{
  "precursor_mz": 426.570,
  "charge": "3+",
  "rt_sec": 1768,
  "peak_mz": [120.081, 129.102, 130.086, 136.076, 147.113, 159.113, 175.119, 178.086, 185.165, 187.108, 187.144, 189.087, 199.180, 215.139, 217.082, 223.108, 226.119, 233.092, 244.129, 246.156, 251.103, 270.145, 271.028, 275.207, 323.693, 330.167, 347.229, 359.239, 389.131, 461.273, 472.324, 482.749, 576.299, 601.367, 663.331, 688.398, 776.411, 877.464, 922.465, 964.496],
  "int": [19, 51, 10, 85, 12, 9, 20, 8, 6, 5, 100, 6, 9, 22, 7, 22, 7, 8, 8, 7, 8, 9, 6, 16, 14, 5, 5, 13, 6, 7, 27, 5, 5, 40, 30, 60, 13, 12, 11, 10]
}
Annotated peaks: y1 +K at 147.113, y2 +K at 275.207, y4 +AD at 461.273, y5 +D at 576.299, y6 +S at 663.331, y7 +L at 776.411, y8 +T at 877.464, y9 +S at 964.496, y9^2 at 482.749, b2 +TL at 215.139, y1-18 at 129.102, y1-17 at 130.086, y3-17^2 at 187.108, a2 at 187.144, int. SDAD at 389.131
Candidate sequences:
1) TLVSTLSDADKK, probability 99%
Matched intensity: 42% | Bonds covered: 9 of 11 | Precursor neutral mass: 1276.688 Da | Stretches of unproven order: T1-L2, A9-D10

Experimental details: Proteolytic enzyme: trypsin. The spectra were recorded on Orbitrap Fusion.